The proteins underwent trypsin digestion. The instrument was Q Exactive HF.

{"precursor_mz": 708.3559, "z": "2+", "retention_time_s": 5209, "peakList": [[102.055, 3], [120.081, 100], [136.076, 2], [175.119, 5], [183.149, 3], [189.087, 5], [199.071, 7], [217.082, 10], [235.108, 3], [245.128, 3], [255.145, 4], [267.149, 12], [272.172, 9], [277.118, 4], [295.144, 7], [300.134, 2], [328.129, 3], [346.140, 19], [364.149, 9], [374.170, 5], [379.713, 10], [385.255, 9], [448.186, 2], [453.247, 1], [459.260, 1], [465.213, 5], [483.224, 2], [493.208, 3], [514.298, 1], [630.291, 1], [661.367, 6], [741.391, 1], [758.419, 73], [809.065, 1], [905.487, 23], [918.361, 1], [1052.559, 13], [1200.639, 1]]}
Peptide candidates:
1. ESFFFPFELPR | almost certain
Elemental formula: C71H94N14O17
Theoretical neutral mass: 1414.6921 Da
Mass error: +3.6 ppm
Matched intensity: 93%
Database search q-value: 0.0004
Fragment matches: 175.119 (y(1)); 272.172 (y(2)); 385.255 (y(3)); 514.298 (y(4)); 661.367 (y(5)); 758.419 (y(6)); 379.713 (y(6)²⁺); 905.487 (y(7)); 453.247 (y(7)²⁺); 1052.559 (y(8)); 217.082 (b(2)); 364.149 (b(3)); 255.145 (y(2)-NH3); 741.391 (y(6)-NH3); 199.071 (b(2)-H2O); 346.140 (b(3)-H2O); 493.208 (b(4)-H2O); 102.055 (a(1)); 189.087 (a(2)); 235.108 (SF internal); 245.128 (FP internal); 267.149 (FF-CO internal); 277.118 (FE internal); 295.144 (FF internal); 374.170 (PFE internal); 120.081 (imm F)